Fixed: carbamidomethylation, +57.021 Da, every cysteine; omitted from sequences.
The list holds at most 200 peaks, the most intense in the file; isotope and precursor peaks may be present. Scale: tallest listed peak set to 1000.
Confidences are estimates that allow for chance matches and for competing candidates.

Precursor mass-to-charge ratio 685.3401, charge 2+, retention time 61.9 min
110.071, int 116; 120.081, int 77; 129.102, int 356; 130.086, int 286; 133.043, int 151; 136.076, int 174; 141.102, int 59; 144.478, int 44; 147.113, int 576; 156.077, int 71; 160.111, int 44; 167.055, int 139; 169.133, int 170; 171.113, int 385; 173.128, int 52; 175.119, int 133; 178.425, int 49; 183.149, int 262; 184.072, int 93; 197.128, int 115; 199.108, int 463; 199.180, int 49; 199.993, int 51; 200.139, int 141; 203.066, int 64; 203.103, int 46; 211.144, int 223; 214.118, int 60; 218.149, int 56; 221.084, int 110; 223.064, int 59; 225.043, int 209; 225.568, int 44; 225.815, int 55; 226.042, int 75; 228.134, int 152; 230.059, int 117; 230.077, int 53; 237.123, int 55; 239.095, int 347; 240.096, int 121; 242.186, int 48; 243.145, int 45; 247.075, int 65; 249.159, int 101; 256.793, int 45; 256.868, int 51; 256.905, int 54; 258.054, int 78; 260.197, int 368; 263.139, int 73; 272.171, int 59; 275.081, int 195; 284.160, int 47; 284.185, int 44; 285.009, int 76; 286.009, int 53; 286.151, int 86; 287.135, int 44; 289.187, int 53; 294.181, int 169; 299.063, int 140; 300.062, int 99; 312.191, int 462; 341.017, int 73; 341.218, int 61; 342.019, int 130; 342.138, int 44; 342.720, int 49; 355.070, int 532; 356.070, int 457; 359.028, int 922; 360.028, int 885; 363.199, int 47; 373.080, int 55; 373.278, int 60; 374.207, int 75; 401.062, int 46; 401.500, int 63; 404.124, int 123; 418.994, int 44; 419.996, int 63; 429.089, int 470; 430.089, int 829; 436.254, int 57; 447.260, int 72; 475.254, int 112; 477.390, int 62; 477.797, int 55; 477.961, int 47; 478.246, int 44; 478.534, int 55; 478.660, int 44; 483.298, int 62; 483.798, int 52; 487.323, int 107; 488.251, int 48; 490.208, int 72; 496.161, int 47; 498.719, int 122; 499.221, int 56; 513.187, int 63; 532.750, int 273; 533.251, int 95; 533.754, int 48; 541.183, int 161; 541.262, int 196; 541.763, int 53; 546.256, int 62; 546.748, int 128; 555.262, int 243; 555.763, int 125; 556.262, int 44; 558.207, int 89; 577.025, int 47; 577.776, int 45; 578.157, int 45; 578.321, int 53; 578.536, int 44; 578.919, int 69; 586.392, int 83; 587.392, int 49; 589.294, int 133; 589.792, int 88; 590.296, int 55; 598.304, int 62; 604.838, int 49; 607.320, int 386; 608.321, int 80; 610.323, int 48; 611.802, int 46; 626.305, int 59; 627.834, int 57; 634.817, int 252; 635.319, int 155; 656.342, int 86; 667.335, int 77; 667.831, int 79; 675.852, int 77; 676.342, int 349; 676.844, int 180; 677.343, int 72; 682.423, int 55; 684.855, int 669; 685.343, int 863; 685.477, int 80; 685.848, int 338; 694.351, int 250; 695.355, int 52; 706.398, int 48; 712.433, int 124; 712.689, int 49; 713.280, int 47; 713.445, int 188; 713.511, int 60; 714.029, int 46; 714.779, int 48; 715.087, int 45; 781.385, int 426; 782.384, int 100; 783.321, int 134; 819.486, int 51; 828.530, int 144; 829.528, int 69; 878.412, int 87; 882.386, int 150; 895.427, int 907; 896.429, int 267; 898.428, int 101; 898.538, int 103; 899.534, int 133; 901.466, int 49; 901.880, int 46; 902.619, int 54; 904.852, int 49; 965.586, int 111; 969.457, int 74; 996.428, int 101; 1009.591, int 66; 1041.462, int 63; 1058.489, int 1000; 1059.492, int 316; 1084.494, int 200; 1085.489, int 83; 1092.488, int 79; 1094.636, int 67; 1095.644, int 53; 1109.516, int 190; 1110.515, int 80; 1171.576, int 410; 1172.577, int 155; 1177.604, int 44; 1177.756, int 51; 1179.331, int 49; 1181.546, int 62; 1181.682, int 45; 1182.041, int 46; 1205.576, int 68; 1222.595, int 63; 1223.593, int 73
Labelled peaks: 175.119 -> y1 +R, 363.199 -> y3 +TS, 607.320 -> y5 +PF, 694.351 -> y6 +S, 781.385 -> y7 +S, 895.427 -> y8 +N, 1058.489 -> y9 +Y, 1171.576 -> y10 +L, 634.817 -> y11(2+) +P, 199.108 -> b2 +TP, 312.191 -> b3 +L, 475.254 -> b4 +Y, 589.294 -> b5 +N, 1041.462 -> y9-NH3, 577.776 -> y10-NH3(2+), 626.305 -> y11-NH3(2+), 294.181 -> b3-H2O, 171.113 -> a2, 447.260 -> a4, 685.343 -> precursor(2+), 374.207 -> PLY internal, 488.251 -> PLYN internal, 120.081 -> imm F, 136.076 -> imm Y, 590.296 -> b5 13C, 608.321 -> y5 13C, 635.319 -> y11(2+) 13C, 685.848 -> precursor(2+) 13C, 695.355 -> y6 13C, 782.384 -> y7 13C, 896.429 -> y8 13C, 1059.492 -> y9 13C, 1172.577 -> y10 13C
Top hit: TPLYNSSPFTSR, very high
Modified residues: none; Elemental formula: C61H92N16O20; Calculated mass: 1368.6674 Da; Explained intensity: 30%; Bond coverage: 9 of 11; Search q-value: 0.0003; Taxon: Phaffia rhodozyma; Observed mass: 1368.666 Da; Residues whose order the peaks leave open: P8-F9, T10-S11

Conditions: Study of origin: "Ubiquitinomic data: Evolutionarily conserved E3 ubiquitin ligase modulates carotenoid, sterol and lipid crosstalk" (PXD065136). Species of origin: Phaffia rhodozyma. Proteins were extracted from 12 h cultures in urea buffer, alkylated with iodoacetamide, digested with trypsin and desalted on C18. K-ε-GG peptides were enriched by antibody. Analysis used nanoLC C18 on a Q Exactive HF-X in positive mode, DDA top20 with HCD. Recorded for this sample: strain: CBS 6938; material: cells; time: 12 h culture; extract: K-ε-GG ubiquitin remnant peptide enrichment. Digestion enzyme: trypsin. Precursors were fragmented using HCD; instrument: Q Exactive HF-X.